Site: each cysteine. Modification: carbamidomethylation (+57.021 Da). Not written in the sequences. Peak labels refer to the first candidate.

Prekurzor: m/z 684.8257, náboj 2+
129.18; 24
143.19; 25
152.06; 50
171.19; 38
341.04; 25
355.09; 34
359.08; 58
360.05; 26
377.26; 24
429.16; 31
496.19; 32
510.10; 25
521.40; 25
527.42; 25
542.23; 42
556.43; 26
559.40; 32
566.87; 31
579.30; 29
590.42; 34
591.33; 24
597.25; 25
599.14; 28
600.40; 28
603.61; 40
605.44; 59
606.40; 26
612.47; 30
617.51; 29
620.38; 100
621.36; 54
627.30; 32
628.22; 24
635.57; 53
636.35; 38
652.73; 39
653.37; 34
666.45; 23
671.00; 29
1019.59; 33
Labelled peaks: 377.26 y3 +TTR; 620.38 y5 +KD; 542.23 y9^2+; 599.14 y10^2+ +I; 621.36 y5 isotope
Candidates:
  ATIDSM(+15.99)NKDTTR (0.90)
Formula: C53H93N17O23S
Theoretical neutral mass: 1367.6351 Da
Mass error: +1.3 ppm
Matched intensity: 18%
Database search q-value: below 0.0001
Taxon: Escherichia coli
Order not shown by the fragments: A1-T2, D4-N7, K8-D9, T10-R12

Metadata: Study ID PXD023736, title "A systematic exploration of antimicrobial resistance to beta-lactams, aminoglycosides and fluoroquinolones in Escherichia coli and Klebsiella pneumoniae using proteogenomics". Material from Escherichia coli was analysed. Experimental condition: material: cell pellet; medium: Mueller-Hinton II broth; time: overnight culture. The digestion used trypsin. The instrument was Orbitrap Fusion Lumos, and the fragmentation method was HCD. MS2 resolution: low (0.5 m/z tolerance).